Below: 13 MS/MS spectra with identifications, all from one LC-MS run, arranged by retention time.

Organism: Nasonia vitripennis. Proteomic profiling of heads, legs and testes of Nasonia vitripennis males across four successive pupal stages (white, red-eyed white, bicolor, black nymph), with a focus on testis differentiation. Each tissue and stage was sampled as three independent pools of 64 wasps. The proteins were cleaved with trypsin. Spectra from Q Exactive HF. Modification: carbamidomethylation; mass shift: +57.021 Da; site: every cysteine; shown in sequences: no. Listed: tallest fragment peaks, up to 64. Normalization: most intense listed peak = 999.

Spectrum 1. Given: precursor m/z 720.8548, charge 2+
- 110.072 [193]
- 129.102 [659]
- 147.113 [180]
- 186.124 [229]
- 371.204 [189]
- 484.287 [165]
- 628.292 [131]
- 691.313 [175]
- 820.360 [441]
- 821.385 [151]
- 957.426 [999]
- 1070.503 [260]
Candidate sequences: {"GKNALHEANCAGAK": 0.90}
Peak identities:
147.113: y1
691.313: y7
820.360: y8
957.426: y9
1070.503: y10
628.292: y12++
186.124: b2
371.204: b4
484.287: b5
129.102: y1-H2O
110.072: imm(H)

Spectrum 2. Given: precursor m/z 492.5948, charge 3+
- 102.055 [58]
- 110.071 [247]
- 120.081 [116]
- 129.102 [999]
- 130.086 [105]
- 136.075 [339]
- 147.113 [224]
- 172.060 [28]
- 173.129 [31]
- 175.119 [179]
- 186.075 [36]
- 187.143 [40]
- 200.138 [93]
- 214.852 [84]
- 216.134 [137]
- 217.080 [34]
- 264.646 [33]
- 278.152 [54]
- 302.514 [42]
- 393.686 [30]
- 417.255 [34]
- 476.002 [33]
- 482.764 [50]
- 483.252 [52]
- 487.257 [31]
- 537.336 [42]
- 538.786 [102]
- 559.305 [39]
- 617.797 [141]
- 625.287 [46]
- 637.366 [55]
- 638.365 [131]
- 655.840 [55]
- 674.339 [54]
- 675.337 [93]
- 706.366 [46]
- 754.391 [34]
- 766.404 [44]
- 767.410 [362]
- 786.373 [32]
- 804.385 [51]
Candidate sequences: {"KLSETLEEEKNR": 0.99}
Peak identities:
175.119: y1
417.255: y3
675.337: y5
804.385: y6
617.797: y10++
674.339: y11++
559.305: b5
264.646: y4-H2O++
786.373: y6-H2O
393.686: y6-H2O++
102.055: imm(E)

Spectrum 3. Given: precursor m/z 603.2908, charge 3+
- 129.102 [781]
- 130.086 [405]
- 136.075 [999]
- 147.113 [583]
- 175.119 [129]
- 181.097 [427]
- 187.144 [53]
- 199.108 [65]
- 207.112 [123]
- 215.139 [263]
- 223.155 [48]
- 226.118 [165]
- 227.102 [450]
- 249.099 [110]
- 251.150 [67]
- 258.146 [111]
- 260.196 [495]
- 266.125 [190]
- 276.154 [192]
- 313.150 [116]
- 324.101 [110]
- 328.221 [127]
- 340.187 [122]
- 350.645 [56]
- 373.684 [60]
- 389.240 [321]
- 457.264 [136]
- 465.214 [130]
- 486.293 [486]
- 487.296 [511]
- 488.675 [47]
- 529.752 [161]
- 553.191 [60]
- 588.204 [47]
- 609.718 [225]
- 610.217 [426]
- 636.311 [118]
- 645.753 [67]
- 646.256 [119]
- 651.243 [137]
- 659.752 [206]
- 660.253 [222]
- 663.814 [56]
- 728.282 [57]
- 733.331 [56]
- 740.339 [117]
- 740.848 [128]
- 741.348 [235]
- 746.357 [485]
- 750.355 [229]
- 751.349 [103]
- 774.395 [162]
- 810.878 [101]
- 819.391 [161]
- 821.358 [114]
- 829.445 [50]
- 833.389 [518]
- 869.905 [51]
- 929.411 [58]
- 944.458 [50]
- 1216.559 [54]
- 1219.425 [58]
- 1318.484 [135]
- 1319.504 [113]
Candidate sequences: {"HIEAANNPQSPNCVTR": 0.90}
Peak identities:
175.119: y1
746.357: y6
373.684: y6++
833.389: y7
529.752: y9++
251.150: b2
226.118: b4++
636.311: b6
750.355: b7
733.331: b7-NH3
223.155: a2

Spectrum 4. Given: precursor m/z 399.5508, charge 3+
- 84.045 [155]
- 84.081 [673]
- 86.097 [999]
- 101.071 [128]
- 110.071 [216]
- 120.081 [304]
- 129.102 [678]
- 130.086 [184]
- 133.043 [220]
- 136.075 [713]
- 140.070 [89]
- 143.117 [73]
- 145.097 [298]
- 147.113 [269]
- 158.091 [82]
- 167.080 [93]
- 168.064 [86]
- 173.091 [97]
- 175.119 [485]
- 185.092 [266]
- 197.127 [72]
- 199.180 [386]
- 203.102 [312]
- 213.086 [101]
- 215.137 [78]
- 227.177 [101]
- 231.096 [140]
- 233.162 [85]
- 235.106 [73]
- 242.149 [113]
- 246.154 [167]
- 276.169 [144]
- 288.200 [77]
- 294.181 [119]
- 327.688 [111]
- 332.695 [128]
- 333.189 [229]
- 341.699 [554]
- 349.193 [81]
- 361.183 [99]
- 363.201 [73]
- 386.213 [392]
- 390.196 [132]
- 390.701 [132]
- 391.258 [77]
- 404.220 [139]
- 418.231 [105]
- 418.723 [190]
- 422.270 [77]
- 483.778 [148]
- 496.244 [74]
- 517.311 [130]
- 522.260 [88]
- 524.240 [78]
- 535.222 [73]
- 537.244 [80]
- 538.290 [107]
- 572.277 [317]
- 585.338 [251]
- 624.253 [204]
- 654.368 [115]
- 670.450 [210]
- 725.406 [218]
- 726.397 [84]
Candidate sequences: {"TEIQAHITQR": 0.99}
Peak identities:
175.119: y1
404.220: y3
517.311: y4
654.368: y5
327.688: y5++
725.406: y6
363.201: y6++
483.778: y8++
231.096: b2
158.091: y1-NH3
386.213: y3-H2O
418.231: y7-H2O++
418.723: y7-NH3++
213.086: b2-H2O
203.102: a2
84.045: imm(E-H2O)
86.097: imm(L/I)
101.071: imm(Q)
110.071: imm(H)

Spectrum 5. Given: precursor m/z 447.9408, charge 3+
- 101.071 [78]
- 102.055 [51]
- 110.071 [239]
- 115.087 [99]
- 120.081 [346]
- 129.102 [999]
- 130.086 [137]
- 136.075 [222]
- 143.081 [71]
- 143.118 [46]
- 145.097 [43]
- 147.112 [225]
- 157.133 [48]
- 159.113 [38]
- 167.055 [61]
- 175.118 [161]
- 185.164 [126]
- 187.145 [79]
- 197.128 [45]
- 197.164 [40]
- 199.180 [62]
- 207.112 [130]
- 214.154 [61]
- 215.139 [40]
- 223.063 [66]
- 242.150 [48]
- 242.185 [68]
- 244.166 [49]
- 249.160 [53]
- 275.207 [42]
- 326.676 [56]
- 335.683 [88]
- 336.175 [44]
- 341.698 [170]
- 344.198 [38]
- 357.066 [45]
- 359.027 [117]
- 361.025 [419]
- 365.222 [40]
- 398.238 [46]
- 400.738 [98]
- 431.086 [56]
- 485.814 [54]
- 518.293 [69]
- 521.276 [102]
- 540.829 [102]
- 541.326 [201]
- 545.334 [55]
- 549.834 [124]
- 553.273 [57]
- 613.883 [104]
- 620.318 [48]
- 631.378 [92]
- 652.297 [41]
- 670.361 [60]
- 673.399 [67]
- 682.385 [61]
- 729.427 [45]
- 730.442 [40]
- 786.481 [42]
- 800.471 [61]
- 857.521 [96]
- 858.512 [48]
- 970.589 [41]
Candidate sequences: {"KILEQVLNEKK": 0.90}
Peak identities:
147.112: y1
275.207: y2
518.293: y4
631.378: y5
730.442: y6
858.512: y7
242.185: b2
129.102: y1-H2O
130.086: y1-NH3
101.071: imm(Q)
102.055: imm(E)

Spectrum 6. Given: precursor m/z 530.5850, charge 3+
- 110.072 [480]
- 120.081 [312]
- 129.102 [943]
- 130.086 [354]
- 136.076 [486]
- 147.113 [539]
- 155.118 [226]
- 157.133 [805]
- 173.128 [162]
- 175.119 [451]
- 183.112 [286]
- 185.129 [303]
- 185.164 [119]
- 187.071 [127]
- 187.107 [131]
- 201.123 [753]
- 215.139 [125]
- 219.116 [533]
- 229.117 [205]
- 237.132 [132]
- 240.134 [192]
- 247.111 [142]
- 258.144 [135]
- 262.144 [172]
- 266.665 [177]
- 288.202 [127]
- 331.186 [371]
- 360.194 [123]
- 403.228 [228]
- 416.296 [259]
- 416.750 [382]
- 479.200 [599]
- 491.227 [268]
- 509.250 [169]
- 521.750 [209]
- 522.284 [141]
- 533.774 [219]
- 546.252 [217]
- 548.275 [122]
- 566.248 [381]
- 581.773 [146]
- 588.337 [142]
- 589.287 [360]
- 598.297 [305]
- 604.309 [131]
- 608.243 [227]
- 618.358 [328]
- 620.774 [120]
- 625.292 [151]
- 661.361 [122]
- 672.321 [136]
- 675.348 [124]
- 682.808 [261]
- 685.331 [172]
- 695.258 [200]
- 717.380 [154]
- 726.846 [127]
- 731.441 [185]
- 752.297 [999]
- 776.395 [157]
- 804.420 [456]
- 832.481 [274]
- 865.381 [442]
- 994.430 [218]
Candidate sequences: {"M[Oxidation]VLVHELGSEGCSR": 0.99}
Peak identities:
175.119: y1
479.200: y4
608.243: y5
752.297: y7
865.381: y8
994.430: y9
566.248: y10++
672.321: y12++
247.111: b2
360.194: b3
183.112: b2-CH4SO
661.361: b6-CH4SO
219.116: a2
509.250: parent-CH4SO+++
240.134: LGS-H2O internal
258.144: LGS internal
110.072: imm(H)

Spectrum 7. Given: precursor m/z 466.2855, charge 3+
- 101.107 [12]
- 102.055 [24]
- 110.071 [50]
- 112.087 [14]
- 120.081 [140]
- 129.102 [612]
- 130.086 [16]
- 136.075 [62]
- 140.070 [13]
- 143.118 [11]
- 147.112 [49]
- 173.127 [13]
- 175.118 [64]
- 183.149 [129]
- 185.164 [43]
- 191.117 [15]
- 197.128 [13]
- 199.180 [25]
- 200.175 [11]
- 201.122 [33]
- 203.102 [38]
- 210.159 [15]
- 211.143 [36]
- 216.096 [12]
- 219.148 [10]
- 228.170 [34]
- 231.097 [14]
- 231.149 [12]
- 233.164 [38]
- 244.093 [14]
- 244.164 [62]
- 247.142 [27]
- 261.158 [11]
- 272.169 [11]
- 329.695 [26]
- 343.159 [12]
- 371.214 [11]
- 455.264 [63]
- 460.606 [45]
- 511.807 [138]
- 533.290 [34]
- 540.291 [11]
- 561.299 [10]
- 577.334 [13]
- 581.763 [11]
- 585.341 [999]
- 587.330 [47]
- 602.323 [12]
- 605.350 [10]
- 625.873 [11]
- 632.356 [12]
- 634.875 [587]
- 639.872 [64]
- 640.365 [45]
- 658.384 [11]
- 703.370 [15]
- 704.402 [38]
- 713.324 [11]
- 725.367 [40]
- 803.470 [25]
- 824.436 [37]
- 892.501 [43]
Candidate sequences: {"KVFLSSIRPPPR": 0.99}
Peak identities:
175.118: y1
272.169: y2
455.264: y8++
511.807: y9++
585.341: y10++
634.875: y11++
228.170: b2
605.350: y5-NH3
892.501: y8-NH3
625.873: y11-H2O++
210.159: b2-H2O
211.143: b2-NH3
101.107: a1
200.175: a2
460.606: parent-NH3+++
173.127: LS-CO internal
201.122: LS internal
219.148: VF-CO internal
233.164: FL-CO internal
247.142: VF internal
261.158: FL internal
112.087: imm(R-NH3)
120.081: imm(F)

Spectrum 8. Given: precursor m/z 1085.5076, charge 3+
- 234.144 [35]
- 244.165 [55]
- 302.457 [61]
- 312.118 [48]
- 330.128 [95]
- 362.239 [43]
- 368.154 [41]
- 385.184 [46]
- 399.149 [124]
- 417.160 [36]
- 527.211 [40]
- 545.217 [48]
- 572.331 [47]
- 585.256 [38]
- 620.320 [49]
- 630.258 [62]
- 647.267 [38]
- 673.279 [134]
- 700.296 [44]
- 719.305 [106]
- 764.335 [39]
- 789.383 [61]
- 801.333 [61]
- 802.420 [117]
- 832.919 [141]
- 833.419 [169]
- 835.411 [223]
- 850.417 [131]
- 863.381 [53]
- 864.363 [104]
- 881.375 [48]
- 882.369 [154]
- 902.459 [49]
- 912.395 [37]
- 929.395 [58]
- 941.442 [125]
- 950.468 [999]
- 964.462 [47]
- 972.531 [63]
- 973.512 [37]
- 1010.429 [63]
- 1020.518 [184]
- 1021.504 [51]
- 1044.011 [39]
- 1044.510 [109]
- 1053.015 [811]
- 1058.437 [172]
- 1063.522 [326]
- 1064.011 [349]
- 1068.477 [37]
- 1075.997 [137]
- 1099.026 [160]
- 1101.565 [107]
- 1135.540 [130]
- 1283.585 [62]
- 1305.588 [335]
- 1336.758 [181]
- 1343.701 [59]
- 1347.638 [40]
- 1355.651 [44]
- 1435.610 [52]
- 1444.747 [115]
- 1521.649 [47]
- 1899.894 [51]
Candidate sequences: {"[Acetyl]-ADTSQQQQEAPEPPQTNGAVDGLTEEEKSK": 0.99}
Peak identities:
234.144: y2
362.239: y3
620.320: y5
850.417: y7
1020.518: y9
1135.540: y10
789.383: y15++
950.468: y18++
1063.522: y20++
1099.026: y21++
1355.651: y25++
330.128: b3
417.160: b4
545.217: b5
673.279: b6
801.333: b7
929.395: b8
1058.437: b9
312.118: b3-H2O
399.149: b4-H2O
527.211: b5-H2O
1435.610: b13-NH3
385.184: QQQ internal

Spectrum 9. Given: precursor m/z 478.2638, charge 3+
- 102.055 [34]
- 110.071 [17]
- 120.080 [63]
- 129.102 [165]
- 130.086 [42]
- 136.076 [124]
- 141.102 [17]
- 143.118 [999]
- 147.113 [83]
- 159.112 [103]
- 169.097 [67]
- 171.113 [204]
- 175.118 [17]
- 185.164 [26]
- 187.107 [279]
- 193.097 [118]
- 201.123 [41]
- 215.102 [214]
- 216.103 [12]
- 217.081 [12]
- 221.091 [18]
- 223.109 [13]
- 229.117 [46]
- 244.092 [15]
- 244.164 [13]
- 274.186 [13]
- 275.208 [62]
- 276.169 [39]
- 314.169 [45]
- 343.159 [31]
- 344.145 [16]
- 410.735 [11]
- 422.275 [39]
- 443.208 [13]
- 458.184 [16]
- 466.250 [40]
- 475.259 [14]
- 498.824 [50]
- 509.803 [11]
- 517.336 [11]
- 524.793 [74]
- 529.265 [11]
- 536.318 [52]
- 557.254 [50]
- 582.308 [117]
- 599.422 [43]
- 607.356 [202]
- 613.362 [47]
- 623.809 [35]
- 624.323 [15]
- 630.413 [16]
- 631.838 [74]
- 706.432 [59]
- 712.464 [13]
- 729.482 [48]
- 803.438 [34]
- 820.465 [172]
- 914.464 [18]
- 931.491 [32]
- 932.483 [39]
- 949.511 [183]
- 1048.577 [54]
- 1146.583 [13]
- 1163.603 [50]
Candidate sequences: {"GIVDVENVANFKK": 0.99}
Peak identities:
147.113: y1
275.208: y2
422.275: y3
536.318: y4
607.356: y5
706.432: y6
820.465: y7
410.735: y7++
949.511: y8
475.259: y8++
1048.577: y9
524.793: y9++
1163.603: y10
582.308: y10++
631.838: y11++
171.113: b2
129.102: y1-H2O
130.086: y1-NH3
803.438: y7-NH3
931.491: y8-H2O
932.483: y8-NH3
466.250: y8-H2O++
1146.583: y10-NH3
143.118: a2
187.107: VD-CO internal
201.123: VE-CO internal
215.102: VD internal
229.117: VE internal
244.092: EN internal
276.169: FK internal
314.169: VDV internal
343.159: VEN internal
344.145: DVE internal
458.184: DVEN internal
102.055: imm(E)
120.080: imm(F)

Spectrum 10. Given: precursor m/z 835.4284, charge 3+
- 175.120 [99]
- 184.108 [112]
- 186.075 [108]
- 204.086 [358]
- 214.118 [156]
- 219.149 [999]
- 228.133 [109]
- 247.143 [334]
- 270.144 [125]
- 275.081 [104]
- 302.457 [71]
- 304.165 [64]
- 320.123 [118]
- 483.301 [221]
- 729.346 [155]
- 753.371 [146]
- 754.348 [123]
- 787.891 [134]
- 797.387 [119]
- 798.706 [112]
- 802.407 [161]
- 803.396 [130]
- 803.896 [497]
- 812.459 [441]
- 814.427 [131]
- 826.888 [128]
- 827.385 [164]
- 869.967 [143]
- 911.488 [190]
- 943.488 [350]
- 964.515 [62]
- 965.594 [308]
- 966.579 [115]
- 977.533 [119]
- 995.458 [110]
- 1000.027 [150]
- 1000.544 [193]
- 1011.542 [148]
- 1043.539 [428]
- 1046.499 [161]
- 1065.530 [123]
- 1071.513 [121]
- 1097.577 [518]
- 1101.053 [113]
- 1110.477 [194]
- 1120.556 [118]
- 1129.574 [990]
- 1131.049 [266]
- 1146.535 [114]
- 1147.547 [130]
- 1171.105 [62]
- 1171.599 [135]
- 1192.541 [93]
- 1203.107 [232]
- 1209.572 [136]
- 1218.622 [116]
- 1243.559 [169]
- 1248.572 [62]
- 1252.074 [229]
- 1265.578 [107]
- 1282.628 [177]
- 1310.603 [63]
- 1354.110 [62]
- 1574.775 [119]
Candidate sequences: {"VFGDSLM[Oxidation]DNRPAGYPLNRPIQK": 0.90}
Peak identities:
965.594: y8
483.301: y8++
812.459: y14++
869.967: y15++
943.488: y16++
1000.027: y17++
1043.539: y18++
1101.053: y19++
1129.574: y20++
1203.107: y21++
802.407: y21+++
247.143: b2
304.165: b3
1248.572: b11
911.488: y16-CH4SO++
1011.542: y18-CH4SO++
1097.577: y20-CH4SO++
1120.556: y20-H2O++
1171.105: y21-CH4SO++
219.149: a2
228.133: LN internal
320.123: FGD internal
1171.599: y21-CH4SO++ M+1

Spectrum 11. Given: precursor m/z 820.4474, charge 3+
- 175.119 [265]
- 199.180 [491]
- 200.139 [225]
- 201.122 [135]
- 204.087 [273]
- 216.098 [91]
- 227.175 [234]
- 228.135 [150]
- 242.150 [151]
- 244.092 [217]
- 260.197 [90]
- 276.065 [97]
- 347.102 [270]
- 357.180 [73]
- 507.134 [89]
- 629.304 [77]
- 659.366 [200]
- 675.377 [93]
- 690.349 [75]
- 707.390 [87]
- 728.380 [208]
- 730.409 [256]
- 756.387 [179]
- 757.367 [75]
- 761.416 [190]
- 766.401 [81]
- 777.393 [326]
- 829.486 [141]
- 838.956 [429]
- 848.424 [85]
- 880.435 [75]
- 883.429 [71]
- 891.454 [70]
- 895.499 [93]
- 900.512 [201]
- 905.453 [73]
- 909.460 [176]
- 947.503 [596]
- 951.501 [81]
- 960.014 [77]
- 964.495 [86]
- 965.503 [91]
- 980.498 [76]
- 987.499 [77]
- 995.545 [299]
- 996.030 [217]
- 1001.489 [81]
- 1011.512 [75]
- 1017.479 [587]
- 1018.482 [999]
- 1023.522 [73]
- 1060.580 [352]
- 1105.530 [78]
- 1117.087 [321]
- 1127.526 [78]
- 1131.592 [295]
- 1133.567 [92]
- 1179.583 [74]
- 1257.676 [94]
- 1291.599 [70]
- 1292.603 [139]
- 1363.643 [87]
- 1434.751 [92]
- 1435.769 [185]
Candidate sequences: {"ILNEAELPGHKDELAVAGNDLLK": 0.90}
Peak identities:
260.197: y2
659.366: y6
730.409: y7
829.486: y8
900.512: y9
1257.676: y12
838.956: y16++
895.499: y17++
960.014: y18++
995.545: y19++
1117.087: y21++
227.175: b2
951.501: y18-NH3++
766.401: b7-NH3
199.180: a2
228.135: VAG internal
242.150: AVA internal
357.180: LNE internal
Probably mixed in: CDACLPYQYGFSR (2+), giving y1 175.119, b2 276.065, b3 347.102, b4 507.134, y5 629.304, y6 757.367, y8 1017.479

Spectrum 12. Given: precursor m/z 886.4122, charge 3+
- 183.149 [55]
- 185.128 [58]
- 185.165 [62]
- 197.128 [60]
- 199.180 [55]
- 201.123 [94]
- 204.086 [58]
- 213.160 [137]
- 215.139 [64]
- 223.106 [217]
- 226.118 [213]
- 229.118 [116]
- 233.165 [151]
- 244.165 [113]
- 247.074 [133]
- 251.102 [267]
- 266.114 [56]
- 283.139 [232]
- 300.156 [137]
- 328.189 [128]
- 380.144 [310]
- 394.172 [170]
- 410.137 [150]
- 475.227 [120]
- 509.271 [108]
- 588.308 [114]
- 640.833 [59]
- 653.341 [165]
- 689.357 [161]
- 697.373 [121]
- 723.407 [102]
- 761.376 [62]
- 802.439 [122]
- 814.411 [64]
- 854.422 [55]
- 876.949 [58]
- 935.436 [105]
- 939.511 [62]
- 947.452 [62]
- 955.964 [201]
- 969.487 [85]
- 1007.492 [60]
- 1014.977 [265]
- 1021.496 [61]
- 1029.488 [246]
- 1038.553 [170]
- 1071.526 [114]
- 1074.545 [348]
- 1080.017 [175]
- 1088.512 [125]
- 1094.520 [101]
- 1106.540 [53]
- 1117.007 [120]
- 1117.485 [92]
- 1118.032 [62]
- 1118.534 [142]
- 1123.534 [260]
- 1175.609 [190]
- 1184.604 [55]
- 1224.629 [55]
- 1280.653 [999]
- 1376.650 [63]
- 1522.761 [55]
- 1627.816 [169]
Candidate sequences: {"EGPQSTFCNSGGFIHDTVTLYQAK": 0.90}
Peak identities:
509.271: y4
723.407: y6
1038.553: y9
1175.609: y10
588.308: y10++
955.964: y17++
1029.488: y18++
1080.017: y19++
1123.534: y20++
201.123: y2-NH3
947.452: y17-NH3++
266.114: b3-H2O
394.172: b4-H2O
283.139: GPQ internal

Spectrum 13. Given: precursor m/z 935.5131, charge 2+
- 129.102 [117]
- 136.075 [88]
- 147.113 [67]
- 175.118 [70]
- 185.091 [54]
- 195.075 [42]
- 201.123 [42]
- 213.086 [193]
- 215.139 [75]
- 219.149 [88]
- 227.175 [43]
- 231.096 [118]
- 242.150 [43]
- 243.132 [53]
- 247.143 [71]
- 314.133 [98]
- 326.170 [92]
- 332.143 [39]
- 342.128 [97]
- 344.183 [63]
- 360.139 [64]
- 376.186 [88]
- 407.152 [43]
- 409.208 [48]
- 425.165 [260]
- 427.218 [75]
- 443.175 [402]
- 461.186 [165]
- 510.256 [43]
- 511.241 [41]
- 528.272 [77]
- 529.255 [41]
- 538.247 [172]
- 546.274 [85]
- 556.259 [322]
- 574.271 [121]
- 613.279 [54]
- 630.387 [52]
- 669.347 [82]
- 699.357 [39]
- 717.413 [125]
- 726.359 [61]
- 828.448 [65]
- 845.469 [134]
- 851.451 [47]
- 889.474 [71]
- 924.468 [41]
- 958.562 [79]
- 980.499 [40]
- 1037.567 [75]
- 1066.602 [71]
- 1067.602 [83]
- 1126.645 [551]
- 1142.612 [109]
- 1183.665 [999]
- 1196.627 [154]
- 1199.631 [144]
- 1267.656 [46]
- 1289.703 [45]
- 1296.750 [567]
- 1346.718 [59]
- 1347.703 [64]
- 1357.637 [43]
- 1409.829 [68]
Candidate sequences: {"ETETILGPAIQSGLEALK": 0.99}
Peak identities:
147.113: y1
630.387: y6
717.413: y7
845.469: y8
958.562: y9
1126.645: y11
1183.665: y12
1296.750: y13
1409.829: y14
231.096: b2
360.139: b3
461.186: b4
574.271: b5
129.102: y1-H2O
828.448: y8-NH3
213.086: b2-H2O
342.128: b3-H2O
443.175: b4-H2O
556.259: b5-H2O
669.347: b6-H2O
726.359: b7-H2O
332.143: a3
546.274: a5
215.139: TI internal
227.175: IL internal
242.150: IQ internal
243.132: LE internal
326.170: ETI-H2O internal
344.183: ETI internal
Probably mixed in: FVEFFGPGVSQLSIADR (2+), giving y1 175.118, b2 247.143, b3 376.186, y8 889.474, y11 1142.612, y12 1199.631